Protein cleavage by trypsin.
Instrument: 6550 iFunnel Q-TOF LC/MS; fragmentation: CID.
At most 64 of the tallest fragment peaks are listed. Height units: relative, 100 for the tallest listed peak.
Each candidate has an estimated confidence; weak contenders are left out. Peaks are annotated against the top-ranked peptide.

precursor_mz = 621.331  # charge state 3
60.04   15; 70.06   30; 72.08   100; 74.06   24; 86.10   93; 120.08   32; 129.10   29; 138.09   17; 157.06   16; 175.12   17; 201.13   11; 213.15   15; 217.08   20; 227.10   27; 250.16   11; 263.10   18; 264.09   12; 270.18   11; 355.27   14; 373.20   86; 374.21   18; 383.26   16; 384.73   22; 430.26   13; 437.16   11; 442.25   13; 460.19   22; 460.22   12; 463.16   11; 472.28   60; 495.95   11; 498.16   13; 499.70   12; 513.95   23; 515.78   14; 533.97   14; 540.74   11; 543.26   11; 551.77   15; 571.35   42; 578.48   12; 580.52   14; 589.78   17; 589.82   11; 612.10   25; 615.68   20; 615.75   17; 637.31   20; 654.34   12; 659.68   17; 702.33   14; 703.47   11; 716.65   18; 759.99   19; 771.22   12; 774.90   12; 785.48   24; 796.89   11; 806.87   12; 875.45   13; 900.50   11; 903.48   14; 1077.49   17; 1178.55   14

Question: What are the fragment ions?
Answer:
  74.06 y1 2+
  373.20 y3
  472.28 y4
  571.35 y5
  785.48 y7
  900.50 y8
  796.89 y14 2+
  270.18 b3
  383.26 b4
  1077.49 b10
  1178.55 b11
  129.10 y1-H2O
  384.73 y7-NH3 2+
  515.78 y9-NH3 2+
  355.27 a4
  227.10 internal-PE
  263.10 internal-FD
  60.04 S immonium
  70.06 P immonium
  72.08 V immonium
  86.10 L/I immonium
  120.08 F immonium

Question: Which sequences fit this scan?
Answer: LGVLSSEEFDTLVVPEK (very high)